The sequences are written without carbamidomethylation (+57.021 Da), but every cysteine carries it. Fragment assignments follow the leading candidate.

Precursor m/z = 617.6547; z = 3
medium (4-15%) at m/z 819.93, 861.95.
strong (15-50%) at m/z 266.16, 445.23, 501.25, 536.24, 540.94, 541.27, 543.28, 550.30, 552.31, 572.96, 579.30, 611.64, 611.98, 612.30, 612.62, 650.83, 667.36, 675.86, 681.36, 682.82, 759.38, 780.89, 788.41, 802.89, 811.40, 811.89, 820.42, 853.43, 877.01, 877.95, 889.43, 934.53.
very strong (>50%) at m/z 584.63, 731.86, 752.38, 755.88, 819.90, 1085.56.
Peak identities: 552.31 [y_4] | 681.36 [y_5 +E] | 752.38 [y_6 +A] | 889.43 [y_7 +H] | 445.23 [y_7++] | 1085.56 [y_9 +PV] | 543.28 [y_9++] | 675.86 [y_11++ +HK] | 755.88 [y_12++ +C] | 819.90 [y_13++ +Q] | 584.63 [y_14+++ +L] | 501.25 [b_4] | 550.30 [b_9++] | 731.86 [b_12++ +AEY] | 788.41 [b_13++ +L] | 667.36 [y_11-NH3++] | 811.40 [y_13-NH3++] | 611.64 [precursor-H2O+++] | 611.98 [precursor-NH3+++] | 266.16 [int. HK]
Interpretation: VLQCHKPVHAEYLEK, probability 0.99
PTMs: only the fixed ones
Calculated mass: 1849.9509 Da
Mass error: -4.7 ppm
Intensity explained: 64%
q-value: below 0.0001
Neutral mass: 1849.942 Da
Order not fixed by the main ion series: H5-K6, P7-V8, E14-K15

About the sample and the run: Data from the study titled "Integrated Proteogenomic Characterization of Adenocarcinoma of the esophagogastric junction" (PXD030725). The sample derives from Homo sapiens. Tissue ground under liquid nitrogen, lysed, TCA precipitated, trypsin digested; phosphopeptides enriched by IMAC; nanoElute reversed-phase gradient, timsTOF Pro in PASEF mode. Conditions of this sample: material: esophagogastric junction tissue. Protein cleavage by trypsin.